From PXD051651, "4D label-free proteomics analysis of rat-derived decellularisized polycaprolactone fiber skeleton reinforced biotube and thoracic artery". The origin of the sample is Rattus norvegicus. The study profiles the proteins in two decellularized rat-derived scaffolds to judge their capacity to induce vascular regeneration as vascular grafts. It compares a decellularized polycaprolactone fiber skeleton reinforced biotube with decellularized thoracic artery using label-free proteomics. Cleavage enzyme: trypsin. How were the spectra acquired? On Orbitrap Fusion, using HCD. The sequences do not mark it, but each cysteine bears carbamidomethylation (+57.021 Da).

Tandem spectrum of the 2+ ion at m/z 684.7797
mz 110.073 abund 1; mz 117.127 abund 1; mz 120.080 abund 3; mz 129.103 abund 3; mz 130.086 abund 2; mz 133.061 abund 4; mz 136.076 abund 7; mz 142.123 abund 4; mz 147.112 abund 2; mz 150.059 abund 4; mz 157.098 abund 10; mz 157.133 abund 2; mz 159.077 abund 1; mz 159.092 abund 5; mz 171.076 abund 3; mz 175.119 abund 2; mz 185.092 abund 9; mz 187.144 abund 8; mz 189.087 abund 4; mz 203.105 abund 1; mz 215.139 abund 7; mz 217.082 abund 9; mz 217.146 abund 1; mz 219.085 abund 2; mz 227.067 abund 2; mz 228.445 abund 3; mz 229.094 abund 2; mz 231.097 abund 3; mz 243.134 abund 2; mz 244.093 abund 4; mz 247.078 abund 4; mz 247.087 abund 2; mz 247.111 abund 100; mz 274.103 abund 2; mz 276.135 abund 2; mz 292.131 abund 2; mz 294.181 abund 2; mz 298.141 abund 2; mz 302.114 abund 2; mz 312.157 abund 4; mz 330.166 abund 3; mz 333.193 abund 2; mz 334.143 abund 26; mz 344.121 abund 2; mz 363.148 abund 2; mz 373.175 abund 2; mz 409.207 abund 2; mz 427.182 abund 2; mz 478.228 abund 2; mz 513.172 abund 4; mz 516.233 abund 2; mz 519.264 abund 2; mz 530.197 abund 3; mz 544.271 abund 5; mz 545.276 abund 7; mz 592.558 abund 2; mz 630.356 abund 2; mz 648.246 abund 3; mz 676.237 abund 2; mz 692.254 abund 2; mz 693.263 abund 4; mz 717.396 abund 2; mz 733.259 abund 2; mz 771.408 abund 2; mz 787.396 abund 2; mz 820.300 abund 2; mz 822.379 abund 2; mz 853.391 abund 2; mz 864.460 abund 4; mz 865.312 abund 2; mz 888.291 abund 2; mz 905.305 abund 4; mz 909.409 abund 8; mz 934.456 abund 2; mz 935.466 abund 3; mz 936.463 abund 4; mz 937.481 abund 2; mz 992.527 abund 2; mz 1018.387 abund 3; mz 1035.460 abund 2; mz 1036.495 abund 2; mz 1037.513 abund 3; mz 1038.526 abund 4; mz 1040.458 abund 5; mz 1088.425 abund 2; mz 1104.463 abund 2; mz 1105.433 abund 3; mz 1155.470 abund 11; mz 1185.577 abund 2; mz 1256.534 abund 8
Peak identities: imm(Y) 136.076, y1 150.059, SP-CO internal 157.098, imm(W) 159.092, SP internal 185.092, NN internal 229.094, y2 247.111, b2 302.114, y3 334.143, DNN internal 344.121, DGIS internal 373.175, b4-NH3 513.172, b4 530.197, b5-NH3 676.237, b5 693.263, b6-NH3 733.259, b7 865.312, b8-NH3 905.305, b9-NH3 1018.387, b10-NH3 1105.433
Candidates:
1. WDNNYGDGISPM | very strong
Formula: C59H81N15O21S; Calculated monoisotopic mass: 1367.5452 Da; Share of listed intensity explained: 48%; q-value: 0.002; From protein: Protein-glutamine gamma-glutamyltransferase 2 (Tgm2, Q9WVJ6); Neutral mass: 1367.545 Da; Termini: one end was not made by the enzyme